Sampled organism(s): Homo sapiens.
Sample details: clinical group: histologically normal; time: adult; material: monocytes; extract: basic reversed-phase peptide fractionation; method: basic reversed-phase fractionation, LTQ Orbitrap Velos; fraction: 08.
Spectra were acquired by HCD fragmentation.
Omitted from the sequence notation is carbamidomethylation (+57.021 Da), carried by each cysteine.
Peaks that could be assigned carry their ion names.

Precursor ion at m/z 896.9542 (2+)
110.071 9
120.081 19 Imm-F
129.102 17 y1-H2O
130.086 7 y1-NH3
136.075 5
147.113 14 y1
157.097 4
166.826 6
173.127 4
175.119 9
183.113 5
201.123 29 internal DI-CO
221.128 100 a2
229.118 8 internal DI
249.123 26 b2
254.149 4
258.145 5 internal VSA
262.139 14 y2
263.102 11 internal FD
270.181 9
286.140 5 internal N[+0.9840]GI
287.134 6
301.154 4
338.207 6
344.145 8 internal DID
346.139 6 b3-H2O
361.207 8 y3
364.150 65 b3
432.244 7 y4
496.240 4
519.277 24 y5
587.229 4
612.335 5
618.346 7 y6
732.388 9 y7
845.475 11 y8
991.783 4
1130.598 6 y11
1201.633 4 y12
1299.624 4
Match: TFDIDAN[+0.9840]GILNVSAVDK
Estimated probability: 99%
Other possibilities: nothing close
Modifications: deamidation on N7 | Elemental formula: C78H125N19O29 | Neutral mass: 1791.894 Da | Residues whose order the peaks leave open: T1-F2, I4-D5, N7-I9